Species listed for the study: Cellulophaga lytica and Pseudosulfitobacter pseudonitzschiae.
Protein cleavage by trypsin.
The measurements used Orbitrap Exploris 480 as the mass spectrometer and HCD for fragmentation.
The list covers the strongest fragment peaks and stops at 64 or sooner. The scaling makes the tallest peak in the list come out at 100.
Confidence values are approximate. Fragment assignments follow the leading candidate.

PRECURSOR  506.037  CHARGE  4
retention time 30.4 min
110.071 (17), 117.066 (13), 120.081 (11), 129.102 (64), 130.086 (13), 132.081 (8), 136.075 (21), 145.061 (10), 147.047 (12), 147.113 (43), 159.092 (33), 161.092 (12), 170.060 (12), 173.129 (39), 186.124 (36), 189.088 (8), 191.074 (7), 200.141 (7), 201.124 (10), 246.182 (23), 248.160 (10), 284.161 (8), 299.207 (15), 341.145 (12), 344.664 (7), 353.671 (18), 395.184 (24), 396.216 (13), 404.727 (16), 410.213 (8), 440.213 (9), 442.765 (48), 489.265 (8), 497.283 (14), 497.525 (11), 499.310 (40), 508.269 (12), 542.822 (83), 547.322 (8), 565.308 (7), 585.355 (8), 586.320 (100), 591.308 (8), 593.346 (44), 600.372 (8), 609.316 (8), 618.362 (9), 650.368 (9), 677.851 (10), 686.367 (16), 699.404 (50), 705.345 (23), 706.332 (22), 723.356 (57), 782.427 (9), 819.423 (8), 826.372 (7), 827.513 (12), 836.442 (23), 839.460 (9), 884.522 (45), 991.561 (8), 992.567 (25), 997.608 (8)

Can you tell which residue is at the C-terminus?
Lysine, K.

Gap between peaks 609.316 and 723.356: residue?
The difference is 114.040, which corresponds to asparagine (N), residue mass 114.043.

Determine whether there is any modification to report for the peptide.
No, nothing to report.

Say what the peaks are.
110.071 immonium H; 129.102 y1-H2O; 130.086 y1-NH3; 147.113 y1; 159.092 immonium W; 173.129 internal-SL-CO; 186.124 internal-GK; 189.088 b3-H2O^2+; 201.124 internal-SL; 246.182 y2; 299.207 internal-LGK; 341.145 internal-PNE; 353.671 b6-NH3^2+; 395.184 b3; 410.213 b7-NH3^2+; 440.213 internal-PNEV; 442.765 y8^2+; 489.265 y4; 499.310 y9^2+; 508.269 b4; 542.822 y10^2+; 586.320 y5; 591.308 b5-H2O; 593.346 y11^2+; 609.316 b5; 699.404 y6; 705.345 b6-H2O; 706.332 b6-NH3; 723.356 b6; 819.423 b7-NH3; 836.442 b7; 884.522 y8; 997.608 y9

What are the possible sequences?
WAHLTNLTSLGKLPNEVK (0.99)

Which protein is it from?
Glutamine--scyllo-inositol transaminase (Celly_3038, F0RDB3, Cellulophaga lytica), residues 330 to 347.